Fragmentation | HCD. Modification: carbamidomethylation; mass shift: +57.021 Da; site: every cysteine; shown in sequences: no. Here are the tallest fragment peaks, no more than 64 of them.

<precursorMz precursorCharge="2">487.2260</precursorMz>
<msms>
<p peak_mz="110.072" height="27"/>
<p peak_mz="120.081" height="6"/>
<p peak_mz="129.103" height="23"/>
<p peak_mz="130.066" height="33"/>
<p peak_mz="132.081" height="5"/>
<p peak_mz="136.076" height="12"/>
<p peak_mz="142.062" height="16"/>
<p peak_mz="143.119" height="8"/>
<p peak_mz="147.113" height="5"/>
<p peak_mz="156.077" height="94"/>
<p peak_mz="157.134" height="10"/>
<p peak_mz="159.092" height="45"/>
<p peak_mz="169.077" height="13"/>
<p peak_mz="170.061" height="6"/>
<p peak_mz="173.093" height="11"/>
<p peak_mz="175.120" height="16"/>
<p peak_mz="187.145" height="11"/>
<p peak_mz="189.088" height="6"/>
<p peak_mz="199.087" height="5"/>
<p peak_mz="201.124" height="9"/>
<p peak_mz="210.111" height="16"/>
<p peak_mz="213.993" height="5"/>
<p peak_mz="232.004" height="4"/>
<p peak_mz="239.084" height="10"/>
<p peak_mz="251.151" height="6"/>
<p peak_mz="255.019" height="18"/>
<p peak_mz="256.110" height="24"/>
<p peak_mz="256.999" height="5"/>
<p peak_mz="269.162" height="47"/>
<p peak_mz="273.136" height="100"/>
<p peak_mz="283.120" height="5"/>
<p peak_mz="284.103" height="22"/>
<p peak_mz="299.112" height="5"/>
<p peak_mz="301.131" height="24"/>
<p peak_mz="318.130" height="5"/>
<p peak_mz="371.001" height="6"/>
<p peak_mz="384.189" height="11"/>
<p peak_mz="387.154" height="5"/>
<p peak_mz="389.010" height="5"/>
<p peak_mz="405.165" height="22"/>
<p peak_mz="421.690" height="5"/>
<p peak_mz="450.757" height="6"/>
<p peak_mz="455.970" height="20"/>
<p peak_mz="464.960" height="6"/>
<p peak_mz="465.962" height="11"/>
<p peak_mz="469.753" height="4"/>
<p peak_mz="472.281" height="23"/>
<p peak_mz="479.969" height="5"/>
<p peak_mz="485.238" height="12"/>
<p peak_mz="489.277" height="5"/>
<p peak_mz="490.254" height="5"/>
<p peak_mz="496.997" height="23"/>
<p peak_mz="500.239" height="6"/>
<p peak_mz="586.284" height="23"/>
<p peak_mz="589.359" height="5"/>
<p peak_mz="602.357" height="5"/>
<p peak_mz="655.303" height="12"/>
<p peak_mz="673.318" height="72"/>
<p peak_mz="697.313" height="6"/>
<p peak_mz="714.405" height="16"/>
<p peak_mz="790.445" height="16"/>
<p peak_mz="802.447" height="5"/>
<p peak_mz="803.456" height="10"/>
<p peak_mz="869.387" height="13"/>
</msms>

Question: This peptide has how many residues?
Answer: Number of residues: 8.

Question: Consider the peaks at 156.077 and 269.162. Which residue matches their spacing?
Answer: Gap of 113.085 observed, consistent with residue mass 113.084 for leucine or isoleucine (L/I).

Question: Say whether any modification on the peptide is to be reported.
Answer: None to report.

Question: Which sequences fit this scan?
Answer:
1. NWSTTDIH (firm, 99%)

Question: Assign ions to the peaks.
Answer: imm H at 110.072; y(1) at 156.077; imm W at 159.092; int ST at 189.088; y(2)-18 at 251.151; y(2) at 269.162; a(2) at 273.136; b(2)-18 at 283.120; b(2)-17 at 284.103; b(2) at 301.131; int TTD at 318.130; y(3) at 384.189; int STTD at 405.165; y(4) at 485.238; y(5) at 586.284; y(6)-18 at 655.303; y(6) at 673.318

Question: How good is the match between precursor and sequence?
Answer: The computed m/z is 487.2223; the error is therefore +7.5 ppm.

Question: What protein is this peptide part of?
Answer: Glycogenin-2 (GYG2, O15488), residues 206 to 213.